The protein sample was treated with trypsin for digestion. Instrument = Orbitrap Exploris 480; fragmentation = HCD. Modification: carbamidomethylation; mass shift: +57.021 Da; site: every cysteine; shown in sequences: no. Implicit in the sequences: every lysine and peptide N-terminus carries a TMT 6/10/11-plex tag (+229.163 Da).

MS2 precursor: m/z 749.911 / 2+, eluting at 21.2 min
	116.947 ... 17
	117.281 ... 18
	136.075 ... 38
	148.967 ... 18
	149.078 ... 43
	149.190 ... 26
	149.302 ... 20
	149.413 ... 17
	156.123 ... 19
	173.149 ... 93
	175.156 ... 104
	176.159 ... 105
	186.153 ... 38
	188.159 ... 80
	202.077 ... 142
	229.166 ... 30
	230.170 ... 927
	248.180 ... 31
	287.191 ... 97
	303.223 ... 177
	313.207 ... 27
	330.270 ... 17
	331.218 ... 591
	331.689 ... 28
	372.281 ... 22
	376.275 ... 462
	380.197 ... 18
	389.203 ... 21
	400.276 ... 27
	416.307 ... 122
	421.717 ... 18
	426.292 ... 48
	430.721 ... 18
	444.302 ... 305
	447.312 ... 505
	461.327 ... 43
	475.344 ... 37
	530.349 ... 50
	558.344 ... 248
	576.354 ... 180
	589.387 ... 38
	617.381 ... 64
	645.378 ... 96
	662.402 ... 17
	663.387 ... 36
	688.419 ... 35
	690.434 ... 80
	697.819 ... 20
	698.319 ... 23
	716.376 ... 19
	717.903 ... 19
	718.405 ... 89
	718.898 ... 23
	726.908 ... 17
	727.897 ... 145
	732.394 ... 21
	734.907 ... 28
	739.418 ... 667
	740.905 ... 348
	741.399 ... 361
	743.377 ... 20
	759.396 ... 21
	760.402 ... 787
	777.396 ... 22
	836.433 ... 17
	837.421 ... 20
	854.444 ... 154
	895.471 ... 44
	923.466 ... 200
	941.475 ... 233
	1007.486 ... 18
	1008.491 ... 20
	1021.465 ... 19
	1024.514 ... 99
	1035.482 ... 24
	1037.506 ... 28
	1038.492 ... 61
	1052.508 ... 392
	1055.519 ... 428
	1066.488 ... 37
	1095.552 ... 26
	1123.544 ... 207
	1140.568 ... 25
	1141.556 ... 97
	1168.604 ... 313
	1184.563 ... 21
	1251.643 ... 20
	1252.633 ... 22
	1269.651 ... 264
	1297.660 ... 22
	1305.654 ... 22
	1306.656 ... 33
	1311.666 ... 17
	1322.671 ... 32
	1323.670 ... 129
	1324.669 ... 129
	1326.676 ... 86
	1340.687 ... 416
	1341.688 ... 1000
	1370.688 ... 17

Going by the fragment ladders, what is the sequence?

The precursor is at m/z 749.911, its charge is 2+, and its neutral mass is 1497.807 Da.

y series, C-terminal residue first, counted from water plus a proton (19.018):
y1 376.275: +357.257 = K(+229.16)
y2 447.312: +71.037 = A
y3 576.354: +129.042 = E
y4 739.418: +163.064 = Y
y5 854.444: +115.026 = D
y6 941.475: +87.031 = S
y7 1055.519: +114.044 = N
y8 1168.604: +113.085 = L/I
From the last y ion to the whole peptide (MH+): 330.21 = T with the terminal +229.16

b series, N-terminal residue first, counted from a proton (1.007):
b1 331.218: +330.211 = T with the terminal +229.16
b2 444.302: +113.084 = L/I
b3 558.344: +114.042 = N
b4 645.378: +87.034 = S
b5 760.402: +115.024 = D
b6 923.466: +163.064 = Y
b7 1052.508: +129.042 = E
b8 1123.544: +71.036 = A
Last b ion to MH+ minus water: 357.26 = K(+229.16)

matched_peptide = TINSDYEAK; calculated_mass = 1497.808 Da. The mass differences alone cannot distinguish L from I.

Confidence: 0.99
Marked peaks:
| m/z | ion |
|---|---|
| 136.075 | Y immonium |
| 230.170 | whole tag |
| 303.223 | a1 |
| 331.218 | b1 |
| 376.275 | y1 |
| 416.307 | a2 |
| 426.292 | b2-H2O |
| 444.302 | b2 |
| 447.312 | y2 |
| 530.349 | a3 |
| 558.344 | b3 |
| 576.354 | y3 |
| 617.381 | a4 |
| 645.378 | b4 |
| 739.418 | y4 |
| 740.905 | precursor-H2O^2 |
| 741.399 | precursor-NH3^2 |
| 743.377 | b5-NH3 |
| 760.402 | b5 |
| 836.433 | y5-H2O |
| 837.421 | y5-NH3 |
| 854.444 | y5 |
| 895.471 | a6 |
| 923.466 | b6 |
| 941.475 | y6 |
| 1024.514 | a7 |
| 1035.482 | b7-NH3 |
| 1037.506 | y7-H2O |
| 1038.492 | y7-NH3 |
| 1052.508 | b7 |
| 1055.519 | y7 |
| 1095.552 | a8 |
| 1123.544 | b8 |
| 1168.604 | y8 |